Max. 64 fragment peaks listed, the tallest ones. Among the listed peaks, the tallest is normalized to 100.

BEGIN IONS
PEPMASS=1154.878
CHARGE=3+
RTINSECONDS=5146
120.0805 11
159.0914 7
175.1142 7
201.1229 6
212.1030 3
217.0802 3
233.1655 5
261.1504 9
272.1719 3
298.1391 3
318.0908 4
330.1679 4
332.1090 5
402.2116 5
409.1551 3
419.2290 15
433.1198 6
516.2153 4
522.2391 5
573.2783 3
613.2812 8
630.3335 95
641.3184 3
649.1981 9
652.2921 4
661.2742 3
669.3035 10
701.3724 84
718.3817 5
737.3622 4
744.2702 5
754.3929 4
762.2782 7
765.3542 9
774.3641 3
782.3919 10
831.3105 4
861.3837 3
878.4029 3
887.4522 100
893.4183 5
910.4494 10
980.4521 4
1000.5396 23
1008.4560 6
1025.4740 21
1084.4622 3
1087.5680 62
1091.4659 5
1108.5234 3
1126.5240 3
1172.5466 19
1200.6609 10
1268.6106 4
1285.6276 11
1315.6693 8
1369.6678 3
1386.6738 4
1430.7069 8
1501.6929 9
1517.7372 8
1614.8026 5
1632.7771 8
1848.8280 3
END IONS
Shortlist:
1. FLFNM[Oxidation]IQDFLTDLSEDSDDISIWAPNPFR | very strong
Chemical formula: C158H228N36O50S
Monoisotopic mass: 3461.6126 Da
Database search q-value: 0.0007
Residues the ladder does not order: F1-M5, S14-E15, P25-R29
Peaks accounted for: imm F = 120.0805, imm W = 159.0914, internal LS = 201.1229, internal PN = 212.1030, internal TD = 217.0802, a2 = 233.1655, internal DSD = 318.0908, internal LTD = 330.1679, internal SED = 332.1090, y3-NH3 = 402.2116, internal FNM[Oxidation] = 409.1551, internal DSDD = 433.1198, internal LFNM[Oxidation] = 522.2391, y5 = 630.3335, b5 = 669.3035, y6 = 701.3724, a6 = 754.3929, b6-NH3 = 765.3542, b6 = 782.3919, y7 = 887.4522, b7-NH3 = 893.4183, b7 = 910.4494, y8 = 1000.5396, b8-NH3 = 1008.4560, b8 = 1025.4740, y9 = 1087.5680, b9 = 1172.5466, y10 = 1200.6609, b10-NH3 = 1268.6106, b10 = 1285.6276, y11 = 1315.6693, b11-NH3 = 1369.6678, b11 = 1386.6738, y12 = 1430.7069, b12 = 1501.6929, y13 = 1517.7372, b13 = 1614.8026, y14 = 1632.7771, y16 = 1848.8280

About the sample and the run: Proteins were proteolysed with trypsin.